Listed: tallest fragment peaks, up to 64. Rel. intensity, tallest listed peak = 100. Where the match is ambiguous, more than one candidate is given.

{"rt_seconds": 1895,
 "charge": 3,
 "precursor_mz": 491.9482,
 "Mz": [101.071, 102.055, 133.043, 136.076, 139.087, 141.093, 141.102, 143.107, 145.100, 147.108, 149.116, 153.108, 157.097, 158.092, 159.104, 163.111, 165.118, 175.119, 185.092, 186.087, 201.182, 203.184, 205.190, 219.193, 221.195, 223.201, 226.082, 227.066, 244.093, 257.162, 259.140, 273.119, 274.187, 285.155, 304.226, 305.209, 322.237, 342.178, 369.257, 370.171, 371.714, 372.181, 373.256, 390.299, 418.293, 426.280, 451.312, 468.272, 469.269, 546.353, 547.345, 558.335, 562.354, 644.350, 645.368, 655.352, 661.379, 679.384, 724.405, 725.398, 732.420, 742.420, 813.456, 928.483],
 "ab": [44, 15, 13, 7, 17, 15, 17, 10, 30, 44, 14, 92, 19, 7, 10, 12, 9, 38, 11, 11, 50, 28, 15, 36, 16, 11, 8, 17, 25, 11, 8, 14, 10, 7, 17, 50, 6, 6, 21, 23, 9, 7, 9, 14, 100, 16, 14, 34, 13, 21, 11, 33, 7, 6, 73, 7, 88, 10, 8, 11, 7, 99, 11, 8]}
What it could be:
1) [iTRAQ8plex]-LQDAPSGQVVR | 0.99
PTMs: an iTRAQ 8-plex tag on the N-terminus; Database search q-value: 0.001; Protein: Uncharacterized protein (LOC102189753, A0A452FKE5); Position in protein: 43-53; Species: Capra hircus; Measured neutral mass: 1472.823 Da
Peak annotations:
mz,ion
101.071,immonium Q
158.092,y1-NH3
175.119,y1
257.162,y2-NH3
273.119,SGQ internal
274.187,y2
285.155,GQV internal
370.171,PSGQ internal
371.714,y7++
373.256,y3
390.299,a1
418.293,b1
546.353,b2
558.335,y5
644.350,b3-NH3
645.368,y6
661.379,b3
724.405,y7-H2O
725.398,y7-NH3
732.420,b4
742.420,y7
813.456,y8
928.483,y9

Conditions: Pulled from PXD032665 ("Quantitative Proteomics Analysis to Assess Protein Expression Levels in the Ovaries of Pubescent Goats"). The sample under study is from Capra hircus. The study compares ovarian protein abundance between prepubertal and pubertal goats of an indigenous breed to find proteins linked to puberty onset. Left ovaries from three prepubertal and three pubertal goats were labelled with iTRAQ, pooled and analysed together by LC-MS/MS. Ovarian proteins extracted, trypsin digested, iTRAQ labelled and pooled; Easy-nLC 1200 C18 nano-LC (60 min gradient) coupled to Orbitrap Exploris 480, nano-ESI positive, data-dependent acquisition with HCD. Conditions of this sample: strain: Anhui white goat; material: ovary; itraq mix: prepubertal and pubertal ovaries. Protease used: trypsin.